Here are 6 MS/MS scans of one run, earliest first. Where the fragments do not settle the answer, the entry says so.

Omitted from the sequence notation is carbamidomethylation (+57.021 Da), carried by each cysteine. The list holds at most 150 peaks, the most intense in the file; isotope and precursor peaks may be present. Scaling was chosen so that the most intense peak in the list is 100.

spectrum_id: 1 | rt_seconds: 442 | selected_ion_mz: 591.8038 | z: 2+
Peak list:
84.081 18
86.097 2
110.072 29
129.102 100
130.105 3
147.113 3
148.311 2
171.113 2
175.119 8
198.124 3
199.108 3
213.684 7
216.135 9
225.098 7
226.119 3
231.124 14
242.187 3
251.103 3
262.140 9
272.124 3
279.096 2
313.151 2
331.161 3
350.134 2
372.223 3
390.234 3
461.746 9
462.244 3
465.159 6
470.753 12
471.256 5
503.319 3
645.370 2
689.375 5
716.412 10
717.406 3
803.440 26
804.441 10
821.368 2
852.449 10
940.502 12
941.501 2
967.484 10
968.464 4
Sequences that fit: unassigned

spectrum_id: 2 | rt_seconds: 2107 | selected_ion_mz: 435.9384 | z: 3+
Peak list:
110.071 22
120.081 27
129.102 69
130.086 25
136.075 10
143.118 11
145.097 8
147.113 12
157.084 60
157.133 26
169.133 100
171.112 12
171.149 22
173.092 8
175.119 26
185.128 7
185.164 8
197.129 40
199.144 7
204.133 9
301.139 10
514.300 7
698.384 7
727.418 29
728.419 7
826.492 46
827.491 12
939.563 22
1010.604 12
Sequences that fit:
1. PVVAIVGRPNVGK, confident
Modified residues: none | Molecular formula: C59H104N18O15 | Share of listed intensity explained: 72% | Specificity: one end was not made by the enzyme
Ions assigned: 129.102: y1-H2O | 130.086: y1-NH3 | 143.118: int. VA-CO | 147.113: y1 | 157.133: int. AI-CO | 169.133: a2 | 171.112: int. VA | 171.149: int. VV-CO | 185.128: int. AI | 197.129: b2 | 199.144: int. VV | 204.133: y2 | 514.300: y5 | 727.418: y7 | 728.419: y7 isotope | 826.492: y8 | 827.491: y8 isotope | 939.563: y9 | 1010.604: y10

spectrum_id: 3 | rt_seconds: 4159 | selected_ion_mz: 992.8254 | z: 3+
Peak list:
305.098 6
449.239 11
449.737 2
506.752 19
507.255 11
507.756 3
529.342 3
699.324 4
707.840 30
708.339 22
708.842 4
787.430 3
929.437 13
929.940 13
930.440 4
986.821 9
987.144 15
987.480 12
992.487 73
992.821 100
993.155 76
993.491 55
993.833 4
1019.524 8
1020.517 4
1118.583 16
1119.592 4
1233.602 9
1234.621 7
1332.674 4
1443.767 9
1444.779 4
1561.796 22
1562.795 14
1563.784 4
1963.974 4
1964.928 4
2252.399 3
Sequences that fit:
1. RAPMLGRDDLSSDTQVDVMTEEQLLR isolated at M+1, fairly confident
Modified residues: none | Molecular formula: C122H207N37O45S2 | Share of listed intensity explained: 88%
Ions assigned: 449.239: b8++ | 449.737: b8++ isotope | 506.752: b9++ | 507.255: b9++ isotope | 507.756: b9++ 2nd isotope | 529.342: y4 | 699.324: b13-NH3++ | 707.840: b13++ | 708.339: b13++ isotope | 708.842: b13++ 2nd isotope | 787.430: y6 | 929.437: b17++ | 929.940: b17++ isotope | 930.440: b17++ 2nd isotope | 986.821: precursor-NH3+++ | 992.487: precursor+++ | 992.821: precursor+++ isotope | 993.155: precursor+++ 2nd isotope | 993.491: precursor+++ 3rd isotope | 1019.524: y8 | 1118.583: y9 | 1119.592: y9 isotope | 1233.602: y10 | 1332.674: y11 | 1561.796: y13 | 1562.795: y13 isotope | 1963.974: y17

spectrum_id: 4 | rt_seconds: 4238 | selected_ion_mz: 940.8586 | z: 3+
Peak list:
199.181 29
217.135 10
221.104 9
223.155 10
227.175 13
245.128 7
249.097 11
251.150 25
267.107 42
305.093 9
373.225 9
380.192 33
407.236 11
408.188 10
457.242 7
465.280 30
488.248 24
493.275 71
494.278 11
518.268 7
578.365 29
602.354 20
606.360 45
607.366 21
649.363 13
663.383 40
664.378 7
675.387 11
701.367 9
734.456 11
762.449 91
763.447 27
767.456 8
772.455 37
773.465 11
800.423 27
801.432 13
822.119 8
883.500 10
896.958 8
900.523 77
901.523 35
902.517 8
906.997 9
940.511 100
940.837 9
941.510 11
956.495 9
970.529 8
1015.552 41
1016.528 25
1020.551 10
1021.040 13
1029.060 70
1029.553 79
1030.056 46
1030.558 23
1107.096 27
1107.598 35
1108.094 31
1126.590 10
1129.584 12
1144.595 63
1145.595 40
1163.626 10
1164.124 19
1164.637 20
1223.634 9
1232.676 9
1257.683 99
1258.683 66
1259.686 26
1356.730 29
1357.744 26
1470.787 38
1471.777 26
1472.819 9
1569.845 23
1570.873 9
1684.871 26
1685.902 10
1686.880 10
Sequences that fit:
1. ILEHLGVPFKDVNVLEDQGIREGIK isolated at M+2, confident
Modified residues: none | Molecular formula: C127H208N34O38 | Share of listed intensity explained: 80%
Ions assigned: 199.181: a2 | 217.135: int. PF-CO | 223.155: int. HL-CO | 227.175: b2 | 245.128: int. PF | 249.097: int. EH-H2O | 251.150: int. HL | 267.107: int. EH | 373.225: int. PFK | 380.192: int. LEH | 407.236: int. HLGV | 457.242: int. KDVN | 465.280: a4 | 488.248: int. PFKD | 493.275: b4 | 494.278: b4 isotope | 578.365: a5 | 602.354: y5 | 606.360: b5 | 607.366: b5 isotope | 663.383: b6 | 734.456: a7 | 762.449: b7 | 763.447: b7 isotope | 772.455: y7 | 773.465: y7 isotope | 883.500: y8-NH3 | 900.523: y8 | 901.523: y8 isotope | 906.997: y16++ | 1015.552: y9 | 1020.551: y18-NH3++ | 1029.060: y18++ | 1029.553: y18++ isotope | 1030.056: y18++ 2nd isotope | 1030.558: y18++ 3rd isotope | 1107.096: y20++ | 1107.598: y20++ isotope | 1108.094: y20++ 2nd isotope | 1126.590: y10-H2O | 1144.595: y10 | 1145.595: y10 isotope | 1163.626: y21++ | 1164.124: y21++ isotope | 1223.634: y22-NH3++ | 1232.676: b11-NH3 | 1257.683: y11 | 1258.683: y11 isotope | 1259.686: y11 2nd isotope | 1356.730: y12 | 1357.744: y12 isotope | 1470.787: y13 | 1569.845: y14 | 1684.871: y15

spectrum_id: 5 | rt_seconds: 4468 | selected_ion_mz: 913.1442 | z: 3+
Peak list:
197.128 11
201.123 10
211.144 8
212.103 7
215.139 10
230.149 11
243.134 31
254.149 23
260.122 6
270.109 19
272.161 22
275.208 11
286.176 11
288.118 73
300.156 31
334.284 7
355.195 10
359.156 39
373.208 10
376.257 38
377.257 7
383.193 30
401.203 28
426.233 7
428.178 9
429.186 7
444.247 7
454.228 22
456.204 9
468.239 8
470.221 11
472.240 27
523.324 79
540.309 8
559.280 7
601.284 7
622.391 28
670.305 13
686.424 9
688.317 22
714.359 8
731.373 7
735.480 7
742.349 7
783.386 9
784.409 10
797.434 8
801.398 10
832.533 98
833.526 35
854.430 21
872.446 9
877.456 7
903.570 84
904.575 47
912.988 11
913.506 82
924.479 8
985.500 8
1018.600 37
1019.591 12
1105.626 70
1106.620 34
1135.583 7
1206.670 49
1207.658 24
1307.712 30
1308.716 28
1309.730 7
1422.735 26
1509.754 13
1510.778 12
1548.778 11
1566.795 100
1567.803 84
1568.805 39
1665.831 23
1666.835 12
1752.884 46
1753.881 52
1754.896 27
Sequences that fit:
1. IATGEIESAISVGSDTTSDAPIVFSK[Methyl]K, leaning
2. IATGEIESAISVGSDTTSDAPIVFSKK[Methyl], doubtful
Positional isomers that this scan does not fully resolve.
Ions assigned, assuming the first: 201.123: int. IS | 211.144: int. PI | 215.139: int. EI-CO | 230.149: int. SK[Methyl] | 243.134: int. EI | 254.149: int. SAI-H2O | 270.109: int. TGE-H2O | 272.161: int. SAI | 286.176: b3 | 288.118: int. TGE | 300.156: int. GEI | 359.156: int. ATGE | 376.257: y3 | 377.257: y3 isotope | 401.203: int. TGEI | 444.247: a5 | 454.228: b5-H2O | 472.240: b5 | 523.324: y4 | 622.391: y5 | 686.424: int. PIVFSK[Methyl] | 714.359: b7 | 735.480: y6 | 783.386: b8-H2O | 801.398: b8 | 832.533: y7 | 854.430: b9-H2O | 872.446: b9 | 903.570: y8 | 904.575: y8 isotope | 924.479: y18-H2O++ | 985.500: b10 | 1018.600: y9 | 1105.626: y10 | 1206.670: y11 | 1307.712: y12 | 1308.716: y12 isotope | 1309.730: y12 2nd isotope | 1422.735: y13 | 1509.754: y14 | 1548.778: y15-H2O | 1566.795: y15 | 1567.803: y15 isotope | 1568.805: y15 2nd isotope | 1752.884: y17 | 1753.881: y17 isotope | 1754.896: y17 2nd isotope

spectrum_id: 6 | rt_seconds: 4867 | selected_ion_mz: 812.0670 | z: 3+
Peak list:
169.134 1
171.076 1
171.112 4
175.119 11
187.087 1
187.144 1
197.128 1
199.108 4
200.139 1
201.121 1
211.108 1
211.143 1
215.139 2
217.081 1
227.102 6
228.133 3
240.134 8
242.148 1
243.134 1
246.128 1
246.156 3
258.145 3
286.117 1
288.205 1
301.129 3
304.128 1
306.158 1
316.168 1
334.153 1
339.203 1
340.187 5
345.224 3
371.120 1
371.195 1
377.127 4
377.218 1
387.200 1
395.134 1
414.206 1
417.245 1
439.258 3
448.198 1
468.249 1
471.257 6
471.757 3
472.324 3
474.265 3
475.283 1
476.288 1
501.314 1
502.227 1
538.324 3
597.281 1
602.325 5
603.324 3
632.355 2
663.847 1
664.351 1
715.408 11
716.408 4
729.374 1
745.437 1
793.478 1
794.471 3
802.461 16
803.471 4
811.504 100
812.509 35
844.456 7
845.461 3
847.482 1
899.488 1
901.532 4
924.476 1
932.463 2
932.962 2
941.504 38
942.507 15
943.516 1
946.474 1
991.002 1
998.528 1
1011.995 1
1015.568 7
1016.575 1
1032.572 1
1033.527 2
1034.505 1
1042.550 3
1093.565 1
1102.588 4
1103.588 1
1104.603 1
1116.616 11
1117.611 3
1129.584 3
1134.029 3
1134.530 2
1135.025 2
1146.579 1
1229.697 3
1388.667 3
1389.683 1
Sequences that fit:
1. VASVFWNLEGSDSTPELQEVAR, confident
Modified residues: none | Molecular formula: C107H164N28O37 | Share of listed intensity explained: 39% | Specificity: one end was not made by the enzyme
Ions assigned: 171.112: b2 | 175.119: y1 | 199.108: int. TP | 200.139: int. NL-CO | 215.139: int. LE-CO | 227.102: int. PE | 228.133: int. NL | 240.134: b3-H2O | 242.148: int. LQ | 243.134: int. LE | 246.156: y2 | 258.145: b3 | 301.129: int. WN | 306.158: int. FW-CO | 334.153: int. FW | 339.203: b4-H2O | 340.187: int. PEL | 345.224: y3 | 448.198: int. FWN | 471.257: y8++ | 471.757: y8++ isotope | 474.265: y4 | 602.325: y5 | 603.324: y5 isotope | 715.408: y6 | 716.408: y6 isotope | 844.456: y7 | 845.461: y7 isotope | 924.476: y8-NH3 | 941.504: y8 | 942.507: y8 isotope | 943.516: y8 2nd isotope | 1042.550: y9 | 1129.584: y10 | 1388.667: y13

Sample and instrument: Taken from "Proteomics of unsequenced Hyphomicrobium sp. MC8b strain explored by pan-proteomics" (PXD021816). Source species: Hyphomicrobium sp. MC8b. The sample: strain: MC8b; material: cells; medium: mineral minimal medium; time: exponential phase; genome: PRJEB40967. Protease used: trypsin. Mass spectrometer: Q Exactive HF.